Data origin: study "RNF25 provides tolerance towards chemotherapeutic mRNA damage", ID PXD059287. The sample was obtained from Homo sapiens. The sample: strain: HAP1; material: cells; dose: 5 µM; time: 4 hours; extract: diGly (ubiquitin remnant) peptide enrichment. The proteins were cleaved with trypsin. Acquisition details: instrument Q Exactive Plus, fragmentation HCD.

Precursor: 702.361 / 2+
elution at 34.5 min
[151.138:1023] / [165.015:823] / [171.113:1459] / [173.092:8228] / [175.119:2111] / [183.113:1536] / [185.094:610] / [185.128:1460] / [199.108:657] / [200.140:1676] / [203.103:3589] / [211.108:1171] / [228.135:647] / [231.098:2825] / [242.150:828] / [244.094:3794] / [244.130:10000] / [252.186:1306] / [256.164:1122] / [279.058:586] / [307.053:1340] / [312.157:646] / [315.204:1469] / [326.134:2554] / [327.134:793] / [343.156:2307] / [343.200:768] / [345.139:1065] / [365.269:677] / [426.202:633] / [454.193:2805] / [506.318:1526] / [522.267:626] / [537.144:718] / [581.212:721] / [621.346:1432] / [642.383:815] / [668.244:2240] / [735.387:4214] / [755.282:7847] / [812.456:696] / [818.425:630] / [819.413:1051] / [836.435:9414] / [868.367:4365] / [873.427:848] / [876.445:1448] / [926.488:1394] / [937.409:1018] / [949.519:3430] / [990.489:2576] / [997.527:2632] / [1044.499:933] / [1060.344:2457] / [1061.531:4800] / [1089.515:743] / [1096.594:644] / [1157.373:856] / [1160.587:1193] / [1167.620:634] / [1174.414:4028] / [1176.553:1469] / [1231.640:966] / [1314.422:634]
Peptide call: TAAVANSM[Oxidation]NYLTK[Label:2H(4)]
Estimated confidence: 0.99
Modifications: oxidation on M8 and a SILAC label on K13
Molecular formula: C59H94[2H]4N16O21S
Monoisotopic mass: 1402.7064 Da
Intensity explained: 33%
Cleavages seen: 9 of 12
Source protein: UDP-glucose:glycoprotein glucosyltransferase 1 (UGGT1, Q9NYU2)
Location: 732-744
Taxon: Homo sapiens
Precursor neutral mass: 1402.707 Da
Order not shown by the fragments: T1-A2, S7-M8, N9-Y10
Fragment matches: 244.130 -> b(3); 173.092 -> b(2); 1061.531 -> y(9); 997.527 -> y(9)-CH4SO; 990.489 -> y(8); 315.204 -> a(4); 876.445 -> y(7); 926.488 -> y(8)-CH4SO; 252.186 -> y(2); 1160.587 -> y(10); 151.138 -> y(1); 1231.640 -> y(11); 1044.499 -> y(9)-NH3; 242.150 -> int(AAV); 642.383 -> y(5); 343.200 -> b(4); 365.269 -> y(3); 1096.594 -> y(10)-CH4SO; 522.267 -> y(9)-H2O 2+